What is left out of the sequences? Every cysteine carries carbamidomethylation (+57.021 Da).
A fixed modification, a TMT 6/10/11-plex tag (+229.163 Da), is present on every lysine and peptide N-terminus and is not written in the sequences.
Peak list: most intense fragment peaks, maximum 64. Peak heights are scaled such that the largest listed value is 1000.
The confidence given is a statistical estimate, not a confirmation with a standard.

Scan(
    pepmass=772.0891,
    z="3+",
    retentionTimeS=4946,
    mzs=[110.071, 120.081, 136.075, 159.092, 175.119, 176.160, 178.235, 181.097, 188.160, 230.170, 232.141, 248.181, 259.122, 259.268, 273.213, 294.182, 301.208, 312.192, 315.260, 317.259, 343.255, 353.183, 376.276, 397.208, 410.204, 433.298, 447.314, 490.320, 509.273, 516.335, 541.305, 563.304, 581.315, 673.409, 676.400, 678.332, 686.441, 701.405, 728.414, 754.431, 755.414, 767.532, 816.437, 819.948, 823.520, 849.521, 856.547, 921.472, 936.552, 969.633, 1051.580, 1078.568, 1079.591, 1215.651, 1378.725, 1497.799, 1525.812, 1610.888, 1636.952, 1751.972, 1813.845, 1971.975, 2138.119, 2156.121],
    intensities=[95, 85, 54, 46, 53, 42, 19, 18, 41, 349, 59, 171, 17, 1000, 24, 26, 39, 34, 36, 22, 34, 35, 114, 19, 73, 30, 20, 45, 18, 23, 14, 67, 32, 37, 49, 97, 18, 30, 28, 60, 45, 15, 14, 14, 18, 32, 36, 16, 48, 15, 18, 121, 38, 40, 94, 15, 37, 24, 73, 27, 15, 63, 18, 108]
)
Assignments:
mz,ion
120.081,imm(F)
159.092,imm(W)
230.170,whole tag
273.213,a1
301.208,b1
376.276,y1
490.320,y2
563.304,b3
676.400,y3
678.332,b4
701.405,int. N(deam)EKV
819.948,b10^2
936.552,y5
1051.580,y6
1378.725,b8
1636.952,y9
1751.972,y10
Suggested sequence: AFDN(deam)EKVDFLWNK
Confidence: high, 90%
Close rivals: -
PTMs: deamidation on N4; Chemical formula: C100[13C]12H167N20[15N]3O29; Calculated monoisotopic mass: 2313.2614 Da; Mass error: -6.9 ppm; Cleavages seen: 8 of 12; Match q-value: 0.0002; Source protein: Thioredoxin reductase (trxB, P80880); Position in protein: 190-202; Taxon: Bacillus subtilis; Observed mass: 2313.245 Da

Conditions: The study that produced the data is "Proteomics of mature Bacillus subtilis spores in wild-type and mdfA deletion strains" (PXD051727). Origin (species): Bacillus subtilis PY79. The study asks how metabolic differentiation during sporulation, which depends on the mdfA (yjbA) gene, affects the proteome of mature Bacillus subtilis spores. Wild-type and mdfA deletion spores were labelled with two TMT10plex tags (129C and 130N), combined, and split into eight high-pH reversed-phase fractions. The peptides come from proteins digested with trypsin. The mass spectrometer was Orbitrap Fusion.